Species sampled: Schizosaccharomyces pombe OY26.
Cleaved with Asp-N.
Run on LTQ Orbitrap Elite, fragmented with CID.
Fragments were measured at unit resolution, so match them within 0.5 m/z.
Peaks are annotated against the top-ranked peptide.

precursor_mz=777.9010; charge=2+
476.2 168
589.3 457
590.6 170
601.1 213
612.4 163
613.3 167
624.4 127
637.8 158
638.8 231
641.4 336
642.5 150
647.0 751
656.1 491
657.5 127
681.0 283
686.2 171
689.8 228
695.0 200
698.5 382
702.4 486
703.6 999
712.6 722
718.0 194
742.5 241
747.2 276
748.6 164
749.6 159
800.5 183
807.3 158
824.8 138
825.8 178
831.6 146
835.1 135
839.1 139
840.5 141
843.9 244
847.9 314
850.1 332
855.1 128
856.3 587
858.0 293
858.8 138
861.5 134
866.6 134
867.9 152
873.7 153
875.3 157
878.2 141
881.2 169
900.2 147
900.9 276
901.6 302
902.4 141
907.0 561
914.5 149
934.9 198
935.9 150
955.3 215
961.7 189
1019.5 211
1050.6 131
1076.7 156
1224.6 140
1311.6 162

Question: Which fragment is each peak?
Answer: 624.4 (b5-NH3); 641.4 (b5); 642.5 (b5 isotope); 712.6 (b12(2+)); 742.5 (b6); 856.3 (b7); 914.5 (y8); 1019.5 (b8); 1076.7 (b9); 1311.6 (y11)

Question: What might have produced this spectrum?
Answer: {"DKHFLTNYGFSII": 0.99}

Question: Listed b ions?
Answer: b5, b6, b7, b8, b9 and b12.

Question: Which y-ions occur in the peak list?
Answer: y8 and y11.